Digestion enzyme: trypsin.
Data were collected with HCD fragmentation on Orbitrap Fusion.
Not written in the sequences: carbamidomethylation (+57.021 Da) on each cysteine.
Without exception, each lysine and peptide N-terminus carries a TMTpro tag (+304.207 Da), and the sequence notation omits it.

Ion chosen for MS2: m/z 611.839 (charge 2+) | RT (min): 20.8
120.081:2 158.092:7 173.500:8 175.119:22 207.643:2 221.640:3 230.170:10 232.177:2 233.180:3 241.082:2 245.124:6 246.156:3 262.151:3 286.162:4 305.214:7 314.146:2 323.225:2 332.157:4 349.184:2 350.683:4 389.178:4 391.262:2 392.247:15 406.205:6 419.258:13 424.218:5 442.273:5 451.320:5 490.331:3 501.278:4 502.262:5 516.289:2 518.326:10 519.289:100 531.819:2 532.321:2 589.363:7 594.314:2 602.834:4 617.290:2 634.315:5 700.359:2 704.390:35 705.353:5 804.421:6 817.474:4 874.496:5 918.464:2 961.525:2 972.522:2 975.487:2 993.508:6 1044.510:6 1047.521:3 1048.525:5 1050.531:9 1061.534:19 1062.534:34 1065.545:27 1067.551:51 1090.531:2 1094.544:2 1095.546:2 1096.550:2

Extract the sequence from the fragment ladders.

The neutral mass is 1221.663 Da for the 2+ precursor at m/z 611.839.

y series, read from the C-terminus, beginning at water plus a proton (19.018):
y1 175.119: +156.101 = R
y2 262.151: +87.032 = S
y3 349.184: +87.033 = S
y4 406.205: +57.021 = G
y5 519.289: +113.084 = L/I
y6 634.315: +115.026 = D
y7 705.353: +71.038 = A
y8 804.421: +99.068 = V
MH+ exceeds the last y ion by 418.25, corresponding to N with the terminal +304.21

From a start of one proton (1.007), the b ions read from the N-terminal end:
b1 419.258: +418.251 = N with the terminal +304.21
b2 518.326: +99.068 = V
b3 589.363: +71.037 = A
b4 704.390: +115.027 = D
b5 817.474: +113.084 = L/I
b6 874.496: +57.022 = G
b7 961.525: +87.029 = S
The gap from the last b ion to the whole peptide (MH+, less water) is 243.14, which corresponds to a mass that would fit R + S

So the match is NVADLGSSR, and its mass works out to 1221.664 Da. Caveat: nothing in these steps tells L from I.

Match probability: 0.99
Ions assigned: y1-NH3 (158.092), y1 (175.119), y2-NH3 (245.124), y2 (262.151), whole tag (305.214), y3-NH3 (332.157), y3 (349.184), y4-NH3 (389.178), a1 (391.262), y4 (406.205), b1 (419.258), a2 (490.331), y5-H2O (501.278), y5-NH3 (502.262), b2 (518.326), y5 (519.289), b3 (589.363), prec-H2O++ (602.834), y6-NH3 (617.290), y6 (634.315), b4 (704.390), y7 (705.353), y8 (804.421), b5 (817.474), b6 (874.496), b7 (961.525)